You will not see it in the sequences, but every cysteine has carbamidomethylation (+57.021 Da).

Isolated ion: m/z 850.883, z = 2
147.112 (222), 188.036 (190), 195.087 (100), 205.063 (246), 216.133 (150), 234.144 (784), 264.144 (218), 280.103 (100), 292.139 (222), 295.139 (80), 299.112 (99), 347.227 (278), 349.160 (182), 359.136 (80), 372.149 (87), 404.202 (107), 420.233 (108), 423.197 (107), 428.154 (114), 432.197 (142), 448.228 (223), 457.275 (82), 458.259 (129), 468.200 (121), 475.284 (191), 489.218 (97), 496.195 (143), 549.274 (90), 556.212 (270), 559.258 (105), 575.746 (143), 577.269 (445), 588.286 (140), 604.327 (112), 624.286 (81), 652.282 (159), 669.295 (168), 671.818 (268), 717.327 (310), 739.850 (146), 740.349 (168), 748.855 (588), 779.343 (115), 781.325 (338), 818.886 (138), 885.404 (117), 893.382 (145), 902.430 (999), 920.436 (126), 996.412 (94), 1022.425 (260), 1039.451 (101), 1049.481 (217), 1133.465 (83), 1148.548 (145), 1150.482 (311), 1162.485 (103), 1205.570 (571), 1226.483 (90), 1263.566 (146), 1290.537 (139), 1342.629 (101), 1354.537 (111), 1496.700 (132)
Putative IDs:
- GM(ox)PGHGVEW(ox)NEQISK | 75%
- something unlisted | 25%
Precursor neutral mass: 1699.751 Da
Fragment matches:
147.112 222 y1
188.036 190 ?
195.087 100 int(GH)
205.063 246 b2
216.133 150 y2-H2O
234.144 784 y2
264.144 218 ?
280.103 100 ?
292.139 222 int(PGH)
295.139 80 b4-CH4SO
299.112 99 ?
347.227 278 y3
349.160 182 int(PGHG)
359.136 80 b4
372.149 87 int(NEQ)
404.202 107 ?
420.233 108 ?
423.197 107 int(HGVE)
428.154 114 ?
432.197 142 b5-CH4SO
448.228 223 int(PGHGV)
457.275 82 y4-H2O
458.259 129 y4-NH3
468.200 121 a5
475.284 191 y4
489.218 97 b6-CH4SO
496.195 143 b5
549.274 90 ?
556.212 270 ?
559.258 105 ?
575.746 143 ?
577.269 445 int(PGHGVE)
588.286 140 b7-CH4SO
604.327 112 y5
624.286 81 a7
652.282 159 b7
669.295 168 ?
671.818 268 y11^2
717.327 310 b8-CH4SO
739.850 146 y13-H2O^2
740.349 168 y13-NH3^2
748.855 588 y13^2
779.343 115 ?
781.325 338 b8
818.886 138 precursor-CH4SO^2
885.404 117 ?
893.382 145 ?
902.430 999 y7-H2O
920.436 126 y7
996.412 94 ?
1022.425 260 ?
1039.451 101 ?
1049.481 217 y8
1133.465 83 ?
1148.548 145 y9
1150.482 311 ?
1162.485 103 b11-CH4SO
1205.570 571 y10
1226.483 90 b11
1263.566 146 ?
1290.537 139 b12-CH4SO
1342.629 101 y11
1354.537 111 b12
1496.700 132 y13

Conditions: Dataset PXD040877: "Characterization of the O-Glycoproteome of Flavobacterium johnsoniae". The biological source of the sample is Flavobacterium johnsoniae UW101. Experimental condition: strain: UW101; material: soluble fraction; extract: SDS-PAGE gel bands, trypsin digest. For digestion, trypsin was used. MS used: Orbitrap Fusion Lumos.